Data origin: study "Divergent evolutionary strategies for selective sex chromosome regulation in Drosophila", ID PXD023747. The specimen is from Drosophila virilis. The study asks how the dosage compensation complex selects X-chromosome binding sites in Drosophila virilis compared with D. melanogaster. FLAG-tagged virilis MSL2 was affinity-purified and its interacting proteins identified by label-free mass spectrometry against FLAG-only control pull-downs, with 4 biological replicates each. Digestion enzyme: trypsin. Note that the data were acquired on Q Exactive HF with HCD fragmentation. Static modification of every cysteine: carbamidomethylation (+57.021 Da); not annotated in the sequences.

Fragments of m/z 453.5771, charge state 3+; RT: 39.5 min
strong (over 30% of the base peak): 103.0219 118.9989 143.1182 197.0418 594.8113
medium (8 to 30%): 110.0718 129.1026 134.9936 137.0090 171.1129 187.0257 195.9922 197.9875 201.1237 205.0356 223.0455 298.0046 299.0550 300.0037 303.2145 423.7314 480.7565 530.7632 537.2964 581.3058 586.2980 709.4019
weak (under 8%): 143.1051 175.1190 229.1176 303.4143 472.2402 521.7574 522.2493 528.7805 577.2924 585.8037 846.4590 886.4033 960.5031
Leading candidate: GIDINHKYDRK
Probability: 99%
Mods: none
Elemental formula: C59H95N19O18
Intensity explained: 49%
Cleavages seen: 7 of 10
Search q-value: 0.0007
From protein: Large ribosomal subunit protein eL18 (Dvir\GJ13360, B4LI71)
Protein's organism: Drosophila virilis
Order taken from the database: G1-I2, Y8-D9, R10-K11
Assignments:
ion	m/z
a2	143.1182
y9^2	594.8113
y4	581.3058
y7^2	480.7565
int(ID-28)	201.1237
y5	709.4019
y6^2	423.7314
y9-17^2	586.2980
Imm-H	110.0718
y8^2	537.2964
b2	171.1129
y2	303.2145
y1-18	129.1026
y9-18^2	585.8037
y7-17^2	472.2402
y6	846.4590
y8-17^2	528.7805
int(ID)	229.1176
y7	960.5031